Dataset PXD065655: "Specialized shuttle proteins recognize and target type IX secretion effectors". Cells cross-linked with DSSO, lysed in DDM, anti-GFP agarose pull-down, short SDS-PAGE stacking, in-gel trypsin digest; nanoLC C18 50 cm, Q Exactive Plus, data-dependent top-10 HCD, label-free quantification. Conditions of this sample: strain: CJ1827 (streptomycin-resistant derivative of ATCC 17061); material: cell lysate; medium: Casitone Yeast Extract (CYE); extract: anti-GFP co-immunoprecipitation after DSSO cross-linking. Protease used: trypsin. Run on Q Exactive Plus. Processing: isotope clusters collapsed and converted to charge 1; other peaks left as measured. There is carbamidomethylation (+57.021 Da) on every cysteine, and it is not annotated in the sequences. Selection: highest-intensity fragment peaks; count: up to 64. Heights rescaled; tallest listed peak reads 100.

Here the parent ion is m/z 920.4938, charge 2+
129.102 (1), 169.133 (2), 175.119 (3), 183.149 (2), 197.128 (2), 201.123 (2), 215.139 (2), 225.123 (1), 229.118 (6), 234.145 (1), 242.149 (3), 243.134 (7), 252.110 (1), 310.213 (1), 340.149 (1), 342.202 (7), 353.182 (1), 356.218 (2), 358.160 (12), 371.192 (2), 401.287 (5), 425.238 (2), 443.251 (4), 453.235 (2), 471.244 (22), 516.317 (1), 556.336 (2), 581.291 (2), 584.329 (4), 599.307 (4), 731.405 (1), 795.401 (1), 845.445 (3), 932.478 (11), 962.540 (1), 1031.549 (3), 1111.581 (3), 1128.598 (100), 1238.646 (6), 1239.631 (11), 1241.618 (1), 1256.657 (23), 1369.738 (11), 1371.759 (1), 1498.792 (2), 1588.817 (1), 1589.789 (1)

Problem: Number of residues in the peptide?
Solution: Residues: 16.

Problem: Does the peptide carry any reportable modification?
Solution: No, there is none to report.

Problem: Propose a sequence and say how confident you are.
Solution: IDLEIQPVSNSQDLLR
Confidence in the match: confident

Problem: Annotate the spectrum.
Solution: y1 at 175.12; y3 at 401.29; y4 at 516.32; y6 at 731.41; y7 at 845.45; y8 at 932.48; y9 at 1031.55; y10 at 1128.60; y11 at 1256.66; y12 at 1369.74; y13 at 1498.79; b2 at 229.12; b3 at 342.20; b4 at 471.24; b5 at 584.33; y10-NH3 at 1111.58; y11-H2O at 1238.65; y11-NH3 at 1239.63; b4-H2O at 453.24; a2 at 201.12; a4 at 443.25; a5 at 556.34; PV-CO internal at 169.13; PV internal at 197.13; LE-CO internal at 215.14; LE-H2O internal at 225.12; IQ internal at 242.15; LE internal at 243.13; DLE-H2O internal at 340.15; EIQ-H2O internal at 353.18; LEI internal at 356.22; DLE internal at 358.16; EIQ internal at 371.19

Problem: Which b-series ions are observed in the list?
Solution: b2, b3, b4 and b5.

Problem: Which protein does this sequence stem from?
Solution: TonB-dependent receptor (Fjoh_3901, A5FD15), residues 115 to 130.